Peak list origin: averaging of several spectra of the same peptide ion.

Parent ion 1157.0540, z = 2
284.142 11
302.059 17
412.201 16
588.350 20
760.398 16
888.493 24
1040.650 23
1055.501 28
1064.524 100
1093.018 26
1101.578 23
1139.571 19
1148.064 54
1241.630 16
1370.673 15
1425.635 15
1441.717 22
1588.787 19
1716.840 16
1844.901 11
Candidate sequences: {"ANPWQQFAETHN(deam)KGDRVEGK": "99%"}
Formula: C100H149N31O33
Bonds covered: 11 of 19
Taxon: Escherichia coli
Order not fixed by the main ion series: A1-N2, P3-W4, T10-N12, G14-D15, R16-E18, G19-K20
Peak annotations: 284.14 PW internal; 412.20 PWQ internal; 588.35 y5; 760.40 y7; 888.49 y8; 1055.50 b18(2+); 1064.52 y18(2+); 1148.06 precursor-18(2+); 1241.63 y11; 1370.67 y12; 1425.64 b12; 1441.72 y13; 1588.79 y14; 1716.84 y15; 1844.90 y16

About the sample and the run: The sample analysed here came from Escherichia coli. MS/MS fragmentation: HCD.